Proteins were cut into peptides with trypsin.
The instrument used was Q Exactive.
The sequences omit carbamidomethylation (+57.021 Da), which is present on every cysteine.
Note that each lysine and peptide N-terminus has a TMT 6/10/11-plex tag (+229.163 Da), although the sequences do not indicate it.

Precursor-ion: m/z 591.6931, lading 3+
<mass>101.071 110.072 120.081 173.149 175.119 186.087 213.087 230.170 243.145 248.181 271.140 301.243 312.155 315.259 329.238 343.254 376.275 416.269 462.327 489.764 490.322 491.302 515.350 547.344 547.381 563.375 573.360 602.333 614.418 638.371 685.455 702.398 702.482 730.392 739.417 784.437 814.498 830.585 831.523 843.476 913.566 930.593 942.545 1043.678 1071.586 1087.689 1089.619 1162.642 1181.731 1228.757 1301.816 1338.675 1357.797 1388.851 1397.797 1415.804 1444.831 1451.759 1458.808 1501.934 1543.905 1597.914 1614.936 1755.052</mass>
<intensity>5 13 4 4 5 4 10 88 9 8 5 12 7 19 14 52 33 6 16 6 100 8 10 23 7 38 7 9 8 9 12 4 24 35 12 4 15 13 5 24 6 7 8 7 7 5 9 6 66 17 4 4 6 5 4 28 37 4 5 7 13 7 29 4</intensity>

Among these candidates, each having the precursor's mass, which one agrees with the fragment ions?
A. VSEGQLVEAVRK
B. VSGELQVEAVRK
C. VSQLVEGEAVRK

Answer: A (VSEGQLVEAVRK). Matched ions (b and y): 16 for A, 13 for B and 10 for C.

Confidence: confident, 99%
Marked peaks: 101.071 immonium Q, 230.170 whole tag, 301.243 a1, 329.238 b1, 376.275 y1, 416.269 b2, 515.350 y2-NH3, 602.333 b4, 614.418 y3-NH3, 685.455 y4-NH3, 702.398 a5, 702.482 y4, 730.392 b5, 814.498 y5-NH3, 831.523 y5, 843.476 b6, 913.566 y6-NH3, 930.593 y6, 942.545 b7, 1043.678 y7, 1071.586 b8, 1228.757 y9, 1357.797 y10, 1397.797 b11, 1444.831 y11